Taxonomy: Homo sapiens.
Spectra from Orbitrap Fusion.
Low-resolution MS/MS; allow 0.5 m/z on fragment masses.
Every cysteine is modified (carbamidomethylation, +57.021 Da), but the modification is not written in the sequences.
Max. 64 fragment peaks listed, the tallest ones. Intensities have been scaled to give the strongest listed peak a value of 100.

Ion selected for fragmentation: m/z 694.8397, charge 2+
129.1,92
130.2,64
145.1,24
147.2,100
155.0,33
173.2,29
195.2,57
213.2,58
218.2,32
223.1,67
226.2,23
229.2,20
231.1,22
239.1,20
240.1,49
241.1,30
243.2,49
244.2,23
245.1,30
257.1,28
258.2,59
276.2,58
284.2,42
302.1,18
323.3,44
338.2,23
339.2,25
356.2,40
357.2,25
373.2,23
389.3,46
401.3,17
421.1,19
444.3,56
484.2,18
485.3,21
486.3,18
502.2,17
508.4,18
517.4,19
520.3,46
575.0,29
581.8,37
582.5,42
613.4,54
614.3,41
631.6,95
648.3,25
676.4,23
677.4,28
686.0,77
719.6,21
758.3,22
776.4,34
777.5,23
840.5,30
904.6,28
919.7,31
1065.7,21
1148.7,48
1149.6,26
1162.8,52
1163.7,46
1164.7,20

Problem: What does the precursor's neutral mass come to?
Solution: 1387.665 Da, the result of (m/z minus 1.00728) times 2.

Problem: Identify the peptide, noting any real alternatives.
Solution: S[+79.9663]RPRFEFLEK
Assignment confidence: 0.99

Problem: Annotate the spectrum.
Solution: 129.1 is y1-H2O, 147.2 is y1, 226.2 is b2-H3PO4, 276.2 is y2, 323.3 is b3-H3PO4, 389.3 is y3, 421.1 is b3, 508.4 is b8-H3PO4++, 648.3 is y5-NH3, 686.0 is precursor-H2O++, 1065.7 is y8